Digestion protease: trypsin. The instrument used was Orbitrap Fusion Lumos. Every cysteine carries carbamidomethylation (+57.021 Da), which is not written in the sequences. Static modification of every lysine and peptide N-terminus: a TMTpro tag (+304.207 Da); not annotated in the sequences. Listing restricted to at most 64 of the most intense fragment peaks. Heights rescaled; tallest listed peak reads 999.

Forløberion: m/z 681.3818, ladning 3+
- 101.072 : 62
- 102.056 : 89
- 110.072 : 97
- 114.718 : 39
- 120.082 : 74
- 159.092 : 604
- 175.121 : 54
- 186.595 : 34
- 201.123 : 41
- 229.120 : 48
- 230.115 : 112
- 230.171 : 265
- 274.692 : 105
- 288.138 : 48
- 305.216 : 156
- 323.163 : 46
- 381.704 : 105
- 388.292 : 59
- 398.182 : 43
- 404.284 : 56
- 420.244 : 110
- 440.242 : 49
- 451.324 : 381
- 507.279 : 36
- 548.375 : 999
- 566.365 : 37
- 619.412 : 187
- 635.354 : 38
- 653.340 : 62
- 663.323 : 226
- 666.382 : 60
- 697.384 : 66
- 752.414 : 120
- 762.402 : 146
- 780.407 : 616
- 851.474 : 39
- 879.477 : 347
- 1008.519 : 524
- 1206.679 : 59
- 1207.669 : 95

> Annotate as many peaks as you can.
{"101.07": "imm Q", "102.06": "imm E", "159.09": "imm W", "201.12": "int. VE-CO", "229.12": "int. VE", "230.12": "int. TQ", "274.69": "y2++", "288.14": "int. WT", "305.22": "cleaved tag", "420.24": "b1", "451.32": "y1", "507.28": "b2", "548.38": "y2", "619.41": "y3", "663.32": "b4-H2O", "752.41": "a5", "762.40": "b5-H2O", "780.41": "b5", "879.48": "b6", "1008.52": "b7"}

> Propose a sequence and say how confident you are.
DSSSVVEWTQAPK [90%]

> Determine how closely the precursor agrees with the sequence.
Taking 681.3732 as the calculated m/z, the error equals +12.6 ppm.